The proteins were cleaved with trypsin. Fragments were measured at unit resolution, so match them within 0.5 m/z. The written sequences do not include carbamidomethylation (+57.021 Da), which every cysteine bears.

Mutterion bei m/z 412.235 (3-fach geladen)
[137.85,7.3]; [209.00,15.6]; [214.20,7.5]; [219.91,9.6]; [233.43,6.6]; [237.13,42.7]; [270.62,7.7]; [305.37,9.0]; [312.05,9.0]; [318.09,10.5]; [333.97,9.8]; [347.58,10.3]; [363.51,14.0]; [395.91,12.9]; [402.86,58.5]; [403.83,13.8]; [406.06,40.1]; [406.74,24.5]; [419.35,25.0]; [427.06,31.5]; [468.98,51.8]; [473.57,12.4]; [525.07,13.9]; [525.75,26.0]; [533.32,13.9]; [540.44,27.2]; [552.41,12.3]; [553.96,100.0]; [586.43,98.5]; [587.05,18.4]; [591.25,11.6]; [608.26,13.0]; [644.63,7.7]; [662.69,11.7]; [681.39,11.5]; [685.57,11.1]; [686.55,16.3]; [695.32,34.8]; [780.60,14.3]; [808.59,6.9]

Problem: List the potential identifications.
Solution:
- KGLVGPE(me)LHDR (prob. 0.90)

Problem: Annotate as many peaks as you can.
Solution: y3 at 427.06 | y3++ at 214.20 | y4 at 540.44 | y4++ at 270.62 | y6 at 780.60 | y7++ at 419.35 | y8++ at 468.98 | y9++ at 525.75 | y10++ at 553.96 | b6 at 552.41 | b7 at 695.32 | b8 at 808.59 | b9++ at 473.57 | b8-H2O++ at 395.91